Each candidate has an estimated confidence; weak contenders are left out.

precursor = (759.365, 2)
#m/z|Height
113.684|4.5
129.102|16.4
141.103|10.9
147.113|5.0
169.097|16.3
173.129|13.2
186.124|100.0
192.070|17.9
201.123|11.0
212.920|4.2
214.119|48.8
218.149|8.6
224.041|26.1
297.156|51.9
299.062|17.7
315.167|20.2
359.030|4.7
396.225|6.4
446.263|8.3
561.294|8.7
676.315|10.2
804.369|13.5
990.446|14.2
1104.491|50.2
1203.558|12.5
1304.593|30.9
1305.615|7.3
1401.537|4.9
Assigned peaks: y1 +K at 147.113 | y2 +A at 218.149 | y4 +EV at 446.263 | y5 +D at 561.294 | y6 +D at 676.315 | y7 +Q at 804.369 | y8 +W at 990.446 | y9 +N at 1104.491 | y10 +V at 1203.558 | y11 +T at 1304.593 | b2 +NV at 214.119 | b3 +T at 315.167 | y1-H2O at 129.102 | y2-NH3 at 201.123 | b3-H2O at 297.156 | b4-H2O at 396.225 | a2 at 186.124
ID: NVTVNWQDDEVAK [99%]
Chemical formula: C65H100N18O24 | Intensity explained: 77% | Bonds covered: 10 of 12

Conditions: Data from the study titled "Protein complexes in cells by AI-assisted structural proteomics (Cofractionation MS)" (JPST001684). The sample analysed here came from Bacillus subtilis subsp. subtilis str. 168. Enzyme: trypsin. Measurements were performed with Q Exactive as the instrument.